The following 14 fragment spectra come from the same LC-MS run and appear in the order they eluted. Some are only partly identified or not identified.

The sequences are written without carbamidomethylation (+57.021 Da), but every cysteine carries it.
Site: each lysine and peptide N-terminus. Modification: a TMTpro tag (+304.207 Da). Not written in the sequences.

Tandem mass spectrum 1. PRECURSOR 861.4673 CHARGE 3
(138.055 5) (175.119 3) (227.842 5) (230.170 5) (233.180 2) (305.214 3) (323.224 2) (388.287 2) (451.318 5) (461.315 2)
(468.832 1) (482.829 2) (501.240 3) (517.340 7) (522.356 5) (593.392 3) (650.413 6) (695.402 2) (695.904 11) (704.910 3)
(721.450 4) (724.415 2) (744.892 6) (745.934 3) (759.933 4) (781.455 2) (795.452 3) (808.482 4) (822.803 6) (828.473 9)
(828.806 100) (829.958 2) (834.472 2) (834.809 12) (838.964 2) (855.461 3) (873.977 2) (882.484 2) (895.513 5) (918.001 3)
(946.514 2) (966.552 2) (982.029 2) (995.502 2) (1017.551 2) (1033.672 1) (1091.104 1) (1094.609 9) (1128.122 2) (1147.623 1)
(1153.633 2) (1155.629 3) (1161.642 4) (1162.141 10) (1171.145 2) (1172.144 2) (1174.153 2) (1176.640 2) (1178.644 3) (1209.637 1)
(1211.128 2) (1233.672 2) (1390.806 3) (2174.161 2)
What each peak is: y_1 451.32, y_2 522.36, y_3 593.39, y_4 650.41, y_5 721.45, y_6 808.48, y_7 895.51, y_8 966.55, y_10 1094.61, y_11 1209.64, b_1 461.32, b_3^2 482.83, b_8^2 744.89, b_15^2 995.50, b_4-98 1033.67, b_4-98^2 517.34, b_8-98 1390.81, b_8-98^2 695.90, b_9-98^2 724.42, b_10-98^2 759.93, b_11-98^2 795.45, b_12-98^2 838.96, b_13-98^2 882.48, b_14-98^2 918.00, b_15-98^2 946.51, b_16-98^2 982.03, b_17-98^2 1017.55, precursor-98^3 828.81, precursor-18^3 855.46, whole tag 305.21
ID: RKAS(+79.97)GGQDGAASSAGAAK 99%
PTMs: phosphorylation on S4 | Bonds covered: 12 of 17 | Precursor neutral mass: 2581.380 Da

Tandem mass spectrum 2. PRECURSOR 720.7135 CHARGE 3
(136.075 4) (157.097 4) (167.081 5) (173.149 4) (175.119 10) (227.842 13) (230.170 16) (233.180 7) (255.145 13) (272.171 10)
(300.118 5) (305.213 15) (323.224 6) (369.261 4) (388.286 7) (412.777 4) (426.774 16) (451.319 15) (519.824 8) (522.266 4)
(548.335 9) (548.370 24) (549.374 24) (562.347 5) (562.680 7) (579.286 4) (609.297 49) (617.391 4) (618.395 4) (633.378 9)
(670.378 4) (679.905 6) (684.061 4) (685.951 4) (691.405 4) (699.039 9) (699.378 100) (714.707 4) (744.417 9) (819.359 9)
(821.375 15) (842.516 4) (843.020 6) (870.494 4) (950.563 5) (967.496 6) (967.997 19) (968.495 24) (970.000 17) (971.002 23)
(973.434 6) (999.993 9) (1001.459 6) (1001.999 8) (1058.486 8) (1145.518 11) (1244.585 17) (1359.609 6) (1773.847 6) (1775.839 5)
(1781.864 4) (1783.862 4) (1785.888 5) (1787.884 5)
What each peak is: y_1 175.12, y_2 272.17, y_4 522.27, y_5 609.30, y_7 821.38, b_1^2 369.26, b_2^2 426.77, b_4^2 519.82, b_5^2 548.34, b_7^2 670.38, y_2-17 255.15, y_10-64 1058.49, y_11-64 1145.52, y_12-64 1244.59, y_13-64 1359.61, precursor-64^3 699.38, precursor-18^3 714.71, int PDS 300.12, imm Y 136.08, whole tag 305.21
ID: KDVSGPM(+15.99)PDSYSPR 99%
PTMs: oxidation on M7 | Bonds covered: 9 of 13 | Precursor neutral mass: 2159.119 Da

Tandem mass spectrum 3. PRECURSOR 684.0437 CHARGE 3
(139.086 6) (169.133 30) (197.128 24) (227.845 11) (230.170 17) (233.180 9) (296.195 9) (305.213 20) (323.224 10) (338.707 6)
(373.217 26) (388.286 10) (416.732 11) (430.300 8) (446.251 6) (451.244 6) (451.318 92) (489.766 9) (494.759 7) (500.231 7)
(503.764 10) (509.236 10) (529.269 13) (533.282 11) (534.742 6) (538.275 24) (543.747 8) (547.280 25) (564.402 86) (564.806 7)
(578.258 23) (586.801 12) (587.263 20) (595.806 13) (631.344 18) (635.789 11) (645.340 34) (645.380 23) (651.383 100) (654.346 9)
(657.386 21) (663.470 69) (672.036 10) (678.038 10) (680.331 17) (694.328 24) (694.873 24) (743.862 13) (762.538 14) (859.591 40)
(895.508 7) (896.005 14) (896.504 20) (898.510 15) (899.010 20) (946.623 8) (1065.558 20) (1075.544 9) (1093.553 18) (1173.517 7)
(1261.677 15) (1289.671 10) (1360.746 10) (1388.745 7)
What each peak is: y_1 451.32, y_2 564.40, y_3 663.47, y_4 762.54, y_5 859.59, y_5^2 430.30, y_6 946.62, b_3^2 338.71, b_6^2 509.24, b_10^2 694.33, b_11^2 743.86, b_4-98^2 373.22, b_5-98^2 416.73, b_6-18^2 500.23, b_7-98^2 503.76, b_7-18^2 543.75, b_8-98 1093.55, b_8-18 1173.52, b_8-98^2 547.28, b_8-18^2 587.26, b_9-98^2 595.81, b_9-18^2 635.79, b_10-98 1289.67, b_10-98^2 645.34, b_11-98 1388.75, b_11-98^2 694.87, precursor-98^3 651.38, precursor-18^3 678.04, int PV-28 169.13, int PV 197.13, int PVV 296.20, whole tag 305.21
ID: RTNS(+79.97)SSSSPVVLK 90%
PTMs: phosphorylation on S4 | Bonds covered: 8 of 12 | Precursor neutral mass: 2049.109 Da

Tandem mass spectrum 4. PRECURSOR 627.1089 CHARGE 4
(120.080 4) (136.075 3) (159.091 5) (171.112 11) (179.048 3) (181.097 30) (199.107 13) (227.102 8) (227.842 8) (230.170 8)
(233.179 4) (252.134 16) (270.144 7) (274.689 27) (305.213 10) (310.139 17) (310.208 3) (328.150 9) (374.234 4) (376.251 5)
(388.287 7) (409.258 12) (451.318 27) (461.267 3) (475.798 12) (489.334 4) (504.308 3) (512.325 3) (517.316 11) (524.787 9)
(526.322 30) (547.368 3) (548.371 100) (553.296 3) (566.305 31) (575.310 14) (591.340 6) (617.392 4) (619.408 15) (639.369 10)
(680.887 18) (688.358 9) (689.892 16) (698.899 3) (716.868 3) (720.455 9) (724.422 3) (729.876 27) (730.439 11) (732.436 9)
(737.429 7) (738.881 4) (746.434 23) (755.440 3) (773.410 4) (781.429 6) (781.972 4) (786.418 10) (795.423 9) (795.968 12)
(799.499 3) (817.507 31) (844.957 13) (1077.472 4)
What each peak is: y_1 451.32, y_2 548.37, y_2^2 274.69, y_3 619.41, y_3^2 310.21, y_4 720.46, y_5 817.51, y_5^2 409.26, b_4^2 524.79, b_5^2 575.31, b_7^2 688.36, b_8^2 738.88, b_9^2 795.42, b_10^2 844.96, y_5-18 799.50, b_2-98 461.27, b_4-98^2 475.80, b_5-98^2 526.32, b_5-18^2 566.31, b_7-98^2 639.37, b_8-98^2 689.89, b_8-18^2 729.88, b_9-98^2 746.43, b_9-18^2 786.42, b_10-98^2 795.97, int TP-28 171.11, int TP-18 181.10, int TP 199.11, int PE 227.10, int PTA-18 252.13, int PTA 270.14, int TPE-18 310.14, int TPE 328.15, whole tag 305.21
ID: S(+79.97)SGKTPETLVPTAPK 85%; else SS(+79.97)GKTPETLVPTAPK 10%
The fragments leave the site open.
PTMs: phosphorylation on S1 | Bonds covered: 10 of 14 | Precursor neutral mass: 2504.406 Da

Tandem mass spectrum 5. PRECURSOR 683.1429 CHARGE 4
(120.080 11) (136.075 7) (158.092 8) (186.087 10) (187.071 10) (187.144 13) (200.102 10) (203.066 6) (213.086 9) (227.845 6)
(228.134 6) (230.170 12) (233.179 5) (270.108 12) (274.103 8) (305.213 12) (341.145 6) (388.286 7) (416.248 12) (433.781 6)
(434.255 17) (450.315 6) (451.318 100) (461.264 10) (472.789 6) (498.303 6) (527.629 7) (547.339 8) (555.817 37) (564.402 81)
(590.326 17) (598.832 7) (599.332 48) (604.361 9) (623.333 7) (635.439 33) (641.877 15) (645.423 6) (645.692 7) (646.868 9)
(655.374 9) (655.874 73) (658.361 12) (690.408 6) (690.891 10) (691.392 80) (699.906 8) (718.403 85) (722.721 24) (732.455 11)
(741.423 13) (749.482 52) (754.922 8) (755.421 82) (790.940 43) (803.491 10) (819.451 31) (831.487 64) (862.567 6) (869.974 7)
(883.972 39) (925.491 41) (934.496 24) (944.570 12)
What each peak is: y_1 451.32, y_2 564.40, y_3 635.44, y_4 749.48, y_5 862.57, b_1 434.26, b_2^2 433.78, b_3^2 498.30, b_4^2 555.82, b_5^2 599.33, b_6^2 655.87, b_7^2 691.39, b_8^2 755.42, b_9^2 790.94, b_10^2 819.45, b_11^2 883.97, b_12^2 934.50, y_4-17 732.46, b_5-18^2 590.33, b_6-18^2 646.87, b_12-18^2 925.49, int NA-28 158.09, int NA 186.09, int GE 187.07, int AQ 200.10, int DS 203.07, int IN 228.13, whole tag 305.21
ID: EKEDSLAQAGETINALK 99%
PTMs: only the fixed ones | Bonds covered: 16 of 16 | Precursor neutral mass: 2728.542 Da

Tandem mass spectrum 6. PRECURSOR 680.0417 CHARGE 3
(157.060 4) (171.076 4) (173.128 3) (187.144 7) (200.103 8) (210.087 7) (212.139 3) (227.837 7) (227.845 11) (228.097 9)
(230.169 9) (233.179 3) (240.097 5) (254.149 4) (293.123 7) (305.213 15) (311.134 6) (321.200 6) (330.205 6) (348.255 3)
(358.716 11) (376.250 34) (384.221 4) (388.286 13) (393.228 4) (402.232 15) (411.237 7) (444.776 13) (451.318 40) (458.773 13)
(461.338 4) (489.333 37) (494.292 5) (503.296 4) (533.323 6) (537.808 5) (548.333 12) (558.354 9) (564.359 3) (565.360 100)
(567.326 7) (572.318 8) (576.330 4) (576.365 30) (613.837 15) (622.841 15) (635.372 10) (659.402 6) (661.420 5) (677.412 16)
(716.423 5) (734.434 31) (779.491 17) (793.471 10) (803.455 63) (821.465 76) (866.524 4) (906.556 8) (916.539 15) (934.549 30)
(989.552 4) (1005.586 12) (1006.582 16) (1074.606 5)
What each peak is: y_1 451.32, y_2 565.36, y_4 779.49, y_5 866.52, b_1 376.25, b_2 489.33, b_3 576.37, b_4 677.41, b_5 734.43, b_6 821.47, b_7 934.55, b_8 1005.59, y_2-17 548.33, y_3-17 661.42, y_7-98 1006.58, b_3-18 558.35, b_4-18 659.40, b_5-18 716.42, b_6-18 803.46, b_7-18 916.54, b_9-98 1074.61, a_1 348.26, a_2 461.34, a_6 793.47, a_7 906.56, whole tag 305.21
ID: AISTGSLAS(+79.97)STLNK 98%
PTMs: phosphorylation on S9 | Bonds covered: 12 of 13 | Precursor neutral mass: 2037.103 Da

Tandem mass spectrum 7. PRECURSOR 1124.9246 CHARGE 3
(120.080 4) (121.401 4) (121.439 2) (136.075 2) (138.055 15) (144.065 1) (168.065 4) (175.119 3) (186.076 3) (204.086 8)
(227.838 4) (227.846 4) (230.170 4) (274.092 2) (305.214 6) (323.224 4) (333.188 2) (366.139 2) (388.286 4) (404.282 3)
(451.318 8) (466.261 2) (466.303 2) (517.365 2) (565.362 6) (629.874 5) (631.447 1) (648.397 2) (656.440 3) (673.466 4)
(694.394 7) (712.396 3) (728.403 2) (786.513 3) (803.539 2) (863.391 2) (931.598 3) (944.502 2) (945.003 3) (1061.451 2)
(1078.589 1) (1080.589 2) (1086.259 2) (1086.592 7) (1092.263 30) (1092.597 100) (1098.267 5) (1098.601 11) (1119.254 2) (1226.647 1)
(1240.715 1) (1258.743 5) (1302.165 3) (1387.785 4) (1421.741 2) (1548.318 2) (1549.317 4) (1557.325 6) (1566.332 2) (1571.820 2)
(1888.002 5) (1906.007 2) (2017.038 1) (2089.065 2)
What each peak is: y_1 451.32, y_4 803.54, y_5 931.60, y_5^2 466.30, y_8 1258.74, y_8^2 629.87, y_9 1387.79, y_9^2 694.39, b_1 404.28, b_2 517.37, b_3 673.47, y_4-17 786.51, y_14-98^2 945.00, b_3-17 656.44, b_12-98^2 728.40, b_16-98 1888.00, b_16-98^2 944.50, b_17-98 2017.04, precursor-98^3 1092.26, precursor-17^3 1119.25, imm F 120.08, whole tag 305.21, precursor-98^3+i 1092.60
ID: VLRPPGGGSNFS(+79.97)LGFDEPTEQPVRK 75%; else VLRPPGGGS(+79.97)NFSLGFDEPTEQPVRK 15%
The fragments leave the site open.
Precursor neutral mass: 3371.752 Da

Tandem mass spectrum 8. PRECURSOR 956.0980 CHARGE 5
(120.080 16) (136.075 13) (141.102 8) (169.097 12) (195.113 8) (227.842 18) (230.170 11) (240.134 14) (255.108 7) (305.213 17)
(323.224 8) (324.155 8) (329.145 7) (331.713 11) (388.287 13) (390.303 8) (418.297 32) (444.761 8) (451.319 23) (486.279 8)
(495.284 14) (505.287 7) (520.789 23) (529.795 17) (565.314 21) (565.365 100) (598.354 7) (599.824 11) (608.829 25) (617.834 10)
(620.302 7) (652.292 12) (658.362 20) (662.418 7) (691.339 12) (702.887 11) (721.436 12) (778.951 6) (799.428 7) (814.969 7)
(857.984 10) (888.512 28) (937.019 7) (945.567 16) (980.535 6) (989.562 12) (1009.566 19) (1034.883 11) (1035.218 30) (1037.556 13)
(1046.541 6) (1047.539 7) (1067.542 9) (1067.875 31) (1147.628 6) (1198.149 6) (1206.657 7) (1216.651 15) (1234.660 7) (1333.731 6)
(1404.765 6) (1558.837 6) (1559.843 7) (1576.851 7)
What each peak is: y_1 451.32, y_2 598.35, y_4 799.43, y_6 1009.57, y_6^2 505.29, y_7^2 721.44, y_8^2 778.95, y_10^2 857.98, y_12^2 937.02, y_13^2 980.54, y_14^2 1037.56, y_18^2 1206.66, y_26^3 1067.54, b_1 418.30, b_2 565.37, b_3 662.42, b_5 888.51, b_6 989.56, b_8 1147.63, b_9 1234.66, b_10 1333.73, b_11 1404.77, b_13 1576.85, y_6-64 945.57, y_18-17^2 1198.15, b_9-18 1216.65, b_13-18 1558.84, a_1 390.30, int AP-28 141.10, int AP 169.10, int PP 195.11, int APA 240.13, int PPE 324.16, imm F 120.08, whole tag 305.21, y_26^3+i 1067.88, b_13-18+i 1559.84
ID: IFPPETSASVAATPPPS(+79.97)TASAPAAVNSSASADKPLSNM(+15.99)K 35%; else IFPPETSASVAATPPPSTAS(+79.97)APAAVNSSASADKPLSNM(+15.99)K 30%; else IFPPETSASVAATPPPST(+79.97)ASAPAAVNSSASADKPLSNM(+15.99)K 15%; else IFPPETSASVAAT(+79.97)PPPSTASAPAAVNSSASADKPLSNM(+15.99)K 15%
The fragments leave the site open.
Precursor neutral mass: 4775.454 Da

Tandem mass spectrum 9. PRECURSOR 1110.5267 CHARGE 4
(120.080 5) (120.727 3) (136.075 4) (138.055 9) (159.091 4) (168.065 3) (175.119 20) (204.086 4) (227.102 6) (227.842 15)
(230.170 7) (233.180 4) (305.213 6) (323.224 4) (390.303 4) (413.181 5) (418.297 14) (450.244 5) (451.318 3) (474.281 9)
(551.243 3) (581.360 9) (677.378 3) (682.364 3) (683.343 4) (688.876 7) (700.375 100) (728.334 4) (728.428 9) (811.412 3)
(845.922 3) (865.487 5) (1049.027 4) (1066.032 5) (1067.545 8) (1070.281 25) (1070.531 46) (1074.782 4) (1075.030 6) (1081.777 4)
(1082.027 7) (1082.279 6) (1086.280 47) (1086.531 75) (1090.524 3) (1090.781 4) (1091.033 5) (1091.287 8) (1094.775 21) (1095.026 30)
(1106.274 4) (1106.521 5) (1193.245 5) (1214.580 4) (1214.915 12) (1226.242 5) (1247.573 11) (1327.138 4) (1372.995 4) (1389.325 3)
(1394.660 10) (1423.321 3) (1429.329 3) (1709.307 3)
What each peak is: y_1 175.12, y_3 474.28, y_5 700.38, y_8^2 688.88, b_1 418.30, b_2 581.36, b_3 728.43, b_4 865.49, b_6 1067.55, y_5-18 682.36, y_5-17 683.34, a_1 390.30, precursor-17^4 1106.27, int PEW 413.18, int DEK 677.38, imm F 120.08, imm Y 136.08, imm W 159.09, whole tag 305.21, precursor-17^4+i 1106.52
ID: LYFHSDTCLPLRPQEM(+15.99)EVDS(+79.97)EDEKDPEWLR 50%; else LYFHSDT(+79.97)CLPLRPQEM(+15.99)EVDSEDEKDPEWLR 30%; else LYFHS(+79.97)DTCLPLRPQEM(+15.99)EVDSEDEKDPEWLR 5%
The fragments leave the site open.
Precursor neutral mass: 4438.078 Da

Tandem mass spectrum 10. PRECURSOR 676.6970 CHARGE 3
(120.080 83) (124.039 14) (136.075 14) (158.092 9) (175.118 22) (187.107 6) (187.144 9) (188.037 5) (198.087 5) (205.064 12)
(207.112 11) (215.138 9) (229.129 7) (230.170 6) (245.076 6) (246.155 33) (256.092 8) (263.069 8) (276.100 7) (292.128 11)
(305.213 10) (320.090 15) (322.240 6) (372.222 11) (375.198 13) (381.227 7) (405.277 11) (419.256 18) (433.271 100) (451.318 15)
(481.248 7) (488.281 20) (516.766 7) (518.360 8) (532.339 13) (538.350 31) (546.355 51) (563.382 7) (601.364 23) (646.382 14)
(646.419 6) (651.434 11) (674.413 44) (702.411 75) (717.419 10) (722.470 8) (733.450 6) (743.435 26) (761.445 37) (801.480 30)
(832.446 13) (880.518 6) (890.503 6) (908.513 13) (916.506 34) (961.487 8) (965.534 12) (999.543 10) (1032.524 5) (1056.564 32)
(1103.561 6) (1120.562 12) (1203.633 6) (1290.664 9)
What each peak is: y_1 175.12, y_2 246.16, y_3 375.20, y_4 488.28, y_5 601.36, y_6 702.41, y_7 801.48, y_8 916.51, y_10 1120.56, b_1 433.27, b_2 546.36, b_3 674.41, b_4 761.45, b_5 908.51, b_6 965.53, y_1-17 158.09, y_2-17 229.13, y_9-64 999.54, y_10-64 1056.56, y_11-64 1203.63, y_12-64 1290.66, b_4-18 743.44, b_5-18 890.50, a_1 405.28, a_2 518.36, a_3 646.42, a_4 733.45, a_5 880.52, int TL-28 187.14, int GM(+15.99) 205.06, int TL 215.14, int M(+15.99)D 263.07, int SFG 292.13, int GM(+15.99)D 320.09, imm F 120.08, whole tag 305.21
ID: QLQSFGM(+15.99)DVTLLEAR 99%
PTMs: oxidation on M7 | Bonds covered: 14 of 14 | Precursor neutral mass: 2027.069 Da
Further peaks fit a co-eluting peptide: NINADEAAAM(+15.99)GAVYQAAALSK [z=4] - y_1 451.32, b_2 532.34, y_2 538.35, b_3 646.38, y_3 651.43, b_4 717.42, y_4 722.47, b_5 832.45, b_6 961.49, b_7 1032.52, b_8 1103.56

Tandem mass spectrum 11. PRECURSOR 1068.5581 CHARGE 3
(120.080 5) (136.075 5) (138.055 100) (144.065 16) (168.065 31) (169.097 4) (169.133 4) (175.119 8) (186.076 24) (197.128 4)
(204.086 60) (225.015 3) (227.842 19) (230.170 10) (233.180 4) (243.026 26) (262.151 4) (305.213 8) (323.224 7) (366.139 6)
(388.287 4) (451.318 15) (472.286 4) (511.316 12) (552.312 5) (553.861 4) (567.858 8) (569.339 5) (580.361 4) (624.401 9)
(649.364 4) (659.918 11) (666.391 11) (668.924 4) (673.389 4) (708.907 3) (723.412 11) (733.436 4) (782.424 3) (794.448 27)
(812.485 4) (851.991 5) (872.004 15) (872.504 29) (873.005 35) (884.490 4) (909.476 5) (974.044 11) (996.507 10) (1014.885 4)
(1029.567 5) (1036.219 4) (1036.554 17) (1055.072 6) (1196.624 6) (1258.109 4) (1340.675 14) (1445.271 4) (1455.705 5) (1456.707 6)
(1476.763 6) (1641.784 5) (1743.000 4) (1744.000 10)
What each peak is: y_1 175.12, y_2 262.15, y_4 472.29, y_5 569.34, y_6 666.39, y_7 723.41, y_8 794.45, y_9 909.48, y_10 996.51, y_12 1196.62, y_14 1340.68, b_7^2 673.39, b_8^2 708.91, b_9^2 782.42, y_5-17 552.31, y_6-17 649.36, b_5-98^2 511.32, b_6-98^2 567.86, b_7-98^2 624.40, b_8-98^2 659.92, b_9-98^2 733.44, whole tag 305.21
ID: KASGS(+79.97)LLAM(+15.99)WNGSSLSDAGPPPISR 50%; else KAS(+79.97)GSLLAM(+15.99)WNGSSLSDAGPPPISR 35%
The fragments leave the site open.
Precursor neutral mass: 3202.652 Da

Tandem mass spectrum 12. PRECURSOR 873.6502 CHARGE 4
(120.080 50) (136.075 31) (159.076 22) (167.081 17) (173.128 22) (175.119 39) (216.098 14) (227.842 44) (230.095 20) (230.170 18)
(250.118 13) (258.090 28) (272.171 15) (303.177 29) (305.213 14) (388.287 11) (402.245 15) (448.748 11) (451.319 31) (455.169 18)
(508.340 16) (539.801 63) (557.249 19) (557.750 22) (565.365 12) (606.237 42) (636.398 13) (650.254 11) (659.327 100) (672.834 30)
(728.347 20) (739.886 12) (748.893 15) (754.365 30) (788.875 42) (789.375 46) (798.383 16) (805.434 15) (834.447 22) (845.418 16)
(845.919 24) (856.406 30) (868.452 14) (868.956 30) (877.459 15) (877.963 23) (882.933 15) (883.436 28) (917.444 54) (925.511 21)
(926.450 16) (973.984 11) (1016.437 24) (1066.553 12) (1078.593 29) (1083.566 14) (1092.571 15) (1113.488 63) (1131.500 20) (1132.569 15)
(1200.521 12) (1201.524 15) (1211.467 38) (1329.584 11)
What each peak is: y_1 175.12, y_2 303.18, y_3 402.25, y_5 659.33, y_9 1211.47, y_9^2 606.24, b_6^2 448.75, b_10^2 672.83, b_11^2 754.37, b_14^2 882.93, b_15^2 926.45, y_6-98 728.35, y_7-98 856.41, y_8-98 1016.44, y_9-98 1113.49, y_9-98^2 557.25, y_10-98 1200.52, b_8-98 1078.59, b_8-98^2 539.80, b_12-98^2 748.89, b_12-18^2 788.88, b_12-17^2 789.38, b_13-98^2 805.43, b_13-18^2 845.42, b_15-98^2 877.46, b_15-18^2 917.44, b_16-18^2 973.98, int TG 159.08, int GAS 216.10, int PC-28 230.10, int PC 258.09, imm F 120.08, imm Y 136.08, whole tag 305.21, y_9-98^2+i 557.75, b_13-18^2+i 845.92, b_15-98^2+i 877.96, b_14^2+i 883.44, y_10-98+i 1201.52
ID: GSFSGRLS(+79.97)PAYSLGSLTGASPCQS(+79.97)PCVQR 95%
PTMs: phosphorylation on S8 and phosphorylation on S24 | Bonds covered: 10 of 28 | Precursor neutral mass: 3490.572 Da

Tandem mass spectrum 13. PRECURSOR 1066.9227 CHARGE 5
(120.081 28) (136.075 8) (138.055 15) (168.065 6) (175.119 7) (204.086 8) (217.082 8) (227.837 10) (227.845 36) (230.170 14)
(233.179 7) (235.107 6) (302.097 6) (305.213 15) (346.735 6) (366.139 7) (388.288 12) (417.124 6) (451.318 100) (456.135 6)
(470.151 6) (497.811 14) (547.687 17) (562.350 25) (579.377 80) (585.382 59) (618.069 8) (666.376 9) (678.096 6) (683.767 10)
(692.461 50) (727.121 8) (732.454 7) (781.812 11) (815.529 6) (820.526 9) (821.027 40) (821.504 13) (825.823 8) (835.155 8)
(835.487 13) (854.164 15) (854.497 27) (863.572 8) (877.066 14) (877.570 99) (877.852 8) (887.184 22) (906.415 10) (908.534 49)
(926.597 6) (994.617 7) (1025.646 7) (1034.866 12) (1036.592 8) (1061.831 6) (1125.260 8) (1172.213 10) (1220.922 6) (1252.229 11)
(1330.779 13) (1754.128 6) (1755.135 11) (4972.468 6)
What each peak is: y_1 451.32, y_2 579.38, y_3 692.46, y_3^2 346.74, y_4 821.50, y_5 908.53, y_6 1036.59, b_4 994.62, b_4^2 497.81, b_7^2 821.03, b_7^3 547.69, b_8 1754.13, b_8^2 877.57, b_8^3 585.38, b_11^3 683.77, b_13^2 1172.21, b_13^3 781.81, b_14^2 1252.23, b_14^3 835.16, b_15^3 854.16, b_16^3 887.18, y_2-17 562.35, int DT 217.08, int GED 302.10, imm F 120.08, whole tag 305.21, b_14^3+i 835.49, b_15^3+i 854.50, b_8+i 1755.14
ID: AKADTLKLPPTFFCGVCS(+79.97)DTDEDNGNGEDFQSELQK 60%; else AKADTLKLPPTFFCGVCSDT(+79.97)DEDNGNGEDFQSELQK 30%
The fragments leave the site open.
Precursor neutral mass: 5329.577 Da

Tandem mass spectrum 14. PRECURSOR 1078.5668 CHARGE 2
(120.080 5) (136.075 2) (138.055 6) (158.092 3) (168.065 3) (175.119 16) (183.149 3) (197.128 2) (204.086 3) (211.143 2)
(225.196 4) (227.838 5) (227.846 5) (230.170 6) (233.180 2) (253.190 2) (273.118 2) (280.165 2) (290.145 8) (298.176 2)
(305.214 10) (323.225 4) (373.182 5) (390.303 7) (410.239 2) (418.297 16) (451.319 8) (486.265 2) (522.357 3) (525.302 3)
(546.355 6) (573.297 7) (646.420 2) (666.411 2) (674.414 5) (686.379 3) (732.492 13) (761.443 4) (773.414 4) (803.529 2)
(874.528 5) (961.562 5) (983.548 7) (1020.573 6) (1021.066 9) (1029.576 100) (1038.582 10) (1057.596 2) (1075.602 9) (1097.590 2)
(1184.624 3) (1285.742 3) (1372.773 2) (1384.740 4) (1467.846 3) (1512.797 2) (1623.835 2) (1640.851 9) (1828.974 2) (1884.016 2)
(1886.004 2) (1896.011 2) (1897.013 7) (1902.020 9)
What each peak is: y_1 175.12, y_2 290.15, b_1 418.30, b_2 546.36, b_3 674.41, b_4 761.44, b_5 874.53, b_6 961.56, b_7 1075.60, b_9 1285.74, b_10 1372.77, y_1-17 158.09, y_2-17 273.12, y_3-98 373.18, y_4-98 486.27, y_5-98 573.30, y_6-98 686.38, y_7-98 773.41, y_9-98 983.55, y_10-98 1097.59, y_11-98 1184.62, y_13-98 1384.74, y_14-98 1512.80, y_15-98 1640.85, b_7-18 1057.60, b_11-18 1467.85, a_1 390.30, a_3 646.42, precursor-98^2 1029.58, int PL-28 183.15, int PL 211.14, int PLS-18 280.17, int PLS 298.18, whole tag 305.21
ID: IQQSLSNPLSISLT(+79.97)DR 95%
PTMs: phosphorylation on T14 | Bonds covered: 11 of 15 | Precursor neutral mass: 2155.119 Da

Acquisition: Source organism: Homo sapiens. Recorded for this sample: method: TMTpro 18-plex, Orbitrap HCD MS2. The protease used was trypsin. For these spectra the fragmentation method was HCD.